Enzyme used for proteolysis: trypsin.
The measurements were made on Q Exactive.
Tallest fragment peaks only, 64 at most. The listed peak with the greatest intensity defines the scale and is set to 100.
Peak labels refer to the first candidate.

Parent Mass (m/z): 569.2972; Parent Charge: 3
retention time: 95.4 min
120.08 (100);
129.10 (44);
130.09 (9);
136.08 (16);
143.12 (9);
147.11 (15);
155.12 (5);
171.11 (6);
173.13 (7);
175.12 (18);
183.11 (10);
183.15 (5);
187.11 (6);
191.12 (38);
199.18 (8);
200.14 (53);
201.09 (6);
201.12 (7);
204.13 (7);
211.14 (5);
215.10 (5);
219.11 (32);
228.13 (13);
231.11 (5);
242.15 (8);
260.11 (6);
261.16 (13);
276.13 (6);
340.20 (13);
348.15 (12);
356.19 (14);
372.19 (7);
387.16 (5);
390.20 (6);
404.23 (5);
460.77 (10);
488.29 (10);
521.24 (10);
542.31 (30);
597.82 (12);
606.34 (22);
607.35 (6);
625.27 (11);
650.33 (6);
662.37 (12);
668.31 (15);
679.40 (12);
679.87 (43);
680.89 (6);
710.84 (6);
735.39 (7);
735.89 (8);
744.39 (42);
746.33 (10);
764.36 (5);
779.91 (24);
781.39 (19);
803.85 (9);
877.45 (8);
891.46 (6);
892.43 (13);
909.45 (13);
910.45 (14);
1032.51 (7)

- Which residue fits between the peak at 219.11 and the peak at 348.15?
  That is a gap of 129.04, so it matches glutamate (E) (residue mass 129.04).

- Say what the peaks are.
  175.12 y1 +R, 679.40 y6, 340.20 y6²⁺, 404.23 y7²⁺ +Q, 460.77 y8²⁺ +L, 542.31 y9²⁺ +Y, 606.34 y10²⁺ +Q, 679.87 y11²⁺ +F, 744.39 y12²⁺ +E, 779.91 y13²⁺ +A, 219.11 b2 +FA, 348.15 b3 +E, 662.37 y6-NH3, 597.82 y10-NH3²⁺, 735.39 y12-H2O²⁺, 191.12 a2, 201.09 int AE, 242.15 int LQ, 276.13 int FQ, 120.08 immonium F, 136.08 immonium Y, 735.89 y12-H2O²⁺ M+1

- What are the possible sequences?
  - FAEFQYLQPGPPRR [confident]

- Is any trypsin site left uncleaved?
  Yes: after R13 (1 in all).

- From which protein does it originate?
  Cell cycle and apoptosis regulator protein 2 (CCAR2, Q8N163, Homo sapiens), residues 405 to 418.